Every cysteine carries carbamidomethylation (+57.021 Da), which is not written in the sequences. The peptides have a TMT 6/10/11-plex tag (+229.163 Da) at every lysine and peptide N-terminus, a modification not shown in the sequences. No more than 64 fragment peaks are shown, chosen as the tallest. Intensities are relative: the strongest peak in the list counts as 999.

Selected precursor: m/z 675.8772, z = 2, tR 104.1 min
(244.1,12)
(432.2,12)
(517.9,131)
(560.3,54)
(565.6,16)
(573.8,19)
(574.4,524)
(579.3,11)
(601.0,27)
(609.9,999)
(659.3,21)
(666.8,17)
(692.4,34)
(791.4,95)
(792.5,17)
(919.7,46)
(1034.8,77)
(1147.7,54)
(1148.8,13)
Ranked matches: {"FTTLVQDLAN": "90%"}
PTMs: only the fixed ones; Molecular formula: C58[13C]4H100N13[15N]O19; Matched intensity: 22%; Backbone bonds with an ion: 6 of 9; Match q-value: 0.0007; From protein: Chitotriosidase-1 (CHIT1, Q13231); Protein positions: 155-164; Organism: Homo sapiens; Precursor neutral mass: 1349.740 Da; Order not shown by the fragments: F1-T3, A9-N10
Annotation:
mz,ion
517.9,b7 2+
791.4,b5
1147.7,b8
560.3,y5
919.7,b6
692.4,b4
659.3,y6
792.5,b5 M+1
1148.8,b8 M+1
432.2,y4
579.3,b3

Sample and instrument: Species sampled: Homo sapiens. Experimental condition: material: bronchoalveolar lavage fluid supernatant; mixed groups: active TB pretreatment and end of treatment in one TMT set; extract: albumin and IgG depleted, C18 StageTip fractionated peptides; fraction: fraction 6. Digest: trypsin. The peptide ions were fragmented by CID; the mass spectrometer was Orbitrap Fusion Lumos. Expect fragment mass errors of up to 0.5 m/z.